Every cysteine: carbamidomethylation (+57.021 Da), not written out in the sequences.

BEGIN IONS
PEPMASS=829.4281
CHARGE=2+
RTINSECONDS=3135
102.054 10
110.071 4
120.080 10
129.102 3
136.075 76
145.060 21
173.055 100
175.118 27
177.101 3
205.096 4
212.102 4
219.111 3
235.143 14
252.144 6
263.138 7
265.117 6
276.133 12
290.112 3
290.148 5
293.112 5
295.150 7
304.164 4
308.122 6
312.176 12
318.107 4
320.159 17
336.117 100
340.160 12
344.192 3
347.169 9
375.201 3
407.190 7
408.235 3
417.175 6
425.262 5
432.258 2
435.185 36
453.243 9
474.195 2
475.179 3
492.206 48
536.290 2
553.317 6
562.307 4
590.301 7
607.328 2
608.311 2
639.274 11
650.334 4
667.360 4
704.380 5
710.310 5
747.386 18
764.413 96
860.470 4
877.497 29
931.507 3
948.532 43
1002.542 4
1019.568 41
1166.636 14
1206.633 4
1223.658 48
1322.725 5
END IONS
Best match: [Carbamyl]-EYVGFAALPNQLHR (firm, 99%)
Mods: carbamylation on the N-terminus | Molecular formula: C75H112N22O21 | Share of listed intensity explained: 95% | Precursor neutral mass: 1656.842 Da
Matched peaks: {"173.055": "b1", "336.117": "b2", "764.413": "y6", "136.075": "imm(Y)", "1223.658": "y11", "492.206": "b4", "948.532": "y8", "1019.568": "y9", "435.185": "b3", "877.497": "y7", "175.118": "y1", "145.060": "a1", "747.386": "y6-NH3", "320.159": "int YVG", "1166.636": "y10", "235.143": "int YV-CO", "276.133": "int GFA", "340.160": "int PNQ", "312.176": "y2", "639.274": "b5", "102.054": "imm(E)", "120.080": "imm(F)", "347.169": "int GFAA", "453.243": "int LPNQ", "295.150": "y2-NH3", "407.190": "a3", "263.138": "int YV", "590.301": "int PNQLH", "308.122": "a2", "417.175": "b3-H2O", "553.317": "y4", "425.262": "y3", "1322.725": "y12", "290.148": "int FAA", "710.310": "b6", "110.071": "imm(H)", "667.360": "y5", "1206.633": "y11-NH3", "650.334": "y5-NH3", "304.164": "int VGF", "318.107": "b2-H2O", "205.096": "int GF", "1002.542": "y9-NH3", "212.102": "int PN", "860.470": "y7-NH3", "177.101": "int GF-CO", "219.111": "int FA", "931.507": "y8-NH3", "375.201": "int VGFA", "408.235": "y3-NH3", "474.195": "b4-H2O", "536.290": "y4-NH3"}

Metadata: This sample is of Homo sapiens origin. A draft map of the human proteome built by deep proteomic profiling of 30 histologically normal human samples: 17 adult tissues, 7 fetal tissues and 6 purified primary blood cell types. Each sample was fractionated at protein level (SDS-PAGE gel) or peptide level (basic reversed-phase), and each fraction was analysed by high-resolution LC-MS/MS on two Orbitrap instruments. Sample details: clinical group: histologically normal; time: adult; material: CD4+ T cells; extract: basic reversed-phase peptide fractionation; method: basic reversed-phase fractionation, LTQ Orbitrap Velos; fraction: 19. Protease for the digest: trypsin. Which fragmentation method? HCD.